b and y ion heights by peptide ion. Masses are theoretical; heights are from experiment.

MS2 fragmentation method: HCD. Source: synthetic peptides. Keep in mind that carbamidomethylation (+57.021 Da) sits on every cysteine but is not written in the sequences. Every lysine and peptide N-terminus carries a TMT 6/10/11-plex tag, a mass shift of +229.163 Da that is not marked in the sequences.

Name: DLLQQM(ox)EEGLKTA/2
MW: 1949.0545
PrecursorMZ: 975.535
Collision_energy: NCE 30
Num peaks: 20
345.197 92 b1
458.281 74 b2
548.361 51 y3
571.365 100 b3
661.445 11 y4
699.424 79 b4
718.466 59 y5
803.440 4 y12++
827.482 46 b5
847.509 31 y6
880.487 75 b11++
931.011 48 b12++
1103.560 12 b7
1123.587 14 y8
1232.603 15 b8
1251.645 18 y9
1289.625 3 b9
1379.704 19 y10
1402.708 11 b10
1605.872 8 y12

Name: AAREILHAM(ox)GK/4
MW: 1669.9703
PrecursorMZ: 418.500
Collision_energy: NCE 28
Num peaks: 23
264.676 4 b3++
290.670 10 y3++
301.207 2 b1
326.189 13 y4++
329.198 3 b4++
340.877 45 b7+++
364.556 24 b8+++
372.244 3 b2
376.276 10 y1
385.740 3 b5++
394.718 3 y5++
413.567 22 b9+++
432.575 2 b10+++
433.297 66 y2
442.282 49 b6++
451.260 3 y6++
507.802 3 y7++
510.811 100 b7++
546.330 16 b8++
572.323 3 y8++
580.333 10 y3
651.370 3 y4
883.556 3 b6

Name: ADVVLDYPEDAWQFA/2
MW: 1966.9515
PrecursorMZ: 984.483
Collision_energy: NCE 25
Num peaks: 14
237.123 5 y2
365.182 15 y3
416.234 4 b2
515.303 7 b3
551.261 7 y4
614.371 21 b4
727.455 27 b5
842.482 57 b6
963.421 16 y8
1005.545 100 b7
1231.641 7 b9
1346.668 11 b10
1417.705 49 b11
1603.784 14 b12

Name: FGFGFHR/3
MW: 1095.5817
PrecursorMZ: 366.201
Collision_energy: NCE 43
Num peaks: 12
156.593 32 y2++
175.119 100 y1
230.127 5 y3++
258.638 1 y4++
312.178 47 y2
377.239 81 b1
434.260 89 b2
459.246 7 y3
516.268 15 y4
581.328 8 b3
638.350 3 b4
720.358 1 y6

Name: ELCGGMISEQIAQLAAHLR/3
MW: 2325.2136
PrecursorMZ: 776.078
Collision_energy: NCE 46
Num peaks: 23
175.119 19 y1
213.135 1 y3++
288.203 7 y2
359.213 24 b1
425.262 7 y3
472.297 19 b2
496.299 9 y4
567.336 17 y5
632.328 14 b3
680.420 14 y6
689.349 16 b4
746.370 100 b5
808.479 11 y7
877.411 66 b6
879.516 27 y8
990.495 12 b7
992.600 9 y9
1077.527 6 b8
1120.659 4 y10
1206.570 5 b9
1249.701 2 y11
1334.628 2 b10
1336.733 3 y12

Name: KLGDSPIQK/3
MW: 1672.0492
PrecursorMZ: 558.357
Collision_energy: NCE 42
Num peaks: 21
294.218 10 b1++
350.760 5 b2++
357.739 3 y4++
376.276 30 y1
379.270 6 b3++
436.784 100 b4++
480.300 21 b5++
504.334 34 y2
528.826 9 b6++
585.368 6 b7++
587.428 7 b1
617.418 10 y3
649.398 4 b8++
714.471 15 y4
801.503 16 y5
872.561 12 b4
916.530 1 y6
959.593 4 b5
973.552 3 y7
1086.636 3 y8
1169.729 2 b7

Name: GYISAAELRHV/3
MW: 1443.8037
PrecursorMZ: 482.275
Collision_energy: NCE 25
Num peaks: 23
118.086 14 y1
206.127 1 y3++
255.145 16 y2
262.669 24 y4++
287.192 4 b1
327.190 21 y5++
362.709 57 y6++
398.227 34 y7++
411.246 28 y3
441.743 32 y8++
450.255 100 b2
524.330 79 y4
563.339 81 b3
595.840 38 b9++
650.371 72 b4
653.373 84 y5
664.370 37 b10++
721.408 66 b5
724.410 78 y6
792.445 23 b6
795.447 31 y7
882.479 18 y8
921.488 10 b7

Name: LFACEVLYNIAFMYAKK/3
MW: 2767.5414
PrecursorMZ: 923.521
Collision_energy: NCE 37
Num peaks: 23
343.254 43 b1
376.276 33 y1
484.321 17 y4++
490.323 30 b2
549.841 14 y5++
561.360 24 b3
623.375 31 y6++
658.894 16 y7++
715.436 13 y8++
721.390 15 b4
733.534 21 y2
772.457 18 y9++
804.571 29 y3
850.433 100 b5
853.989 10 y10++
949.501 89 b6
967.634 38 y4
1062.586 71 b7
1098.675 21 y5
1225.649 15 b8
1245.743 27 y6
1316.780 24 y7
1339.692 16 b9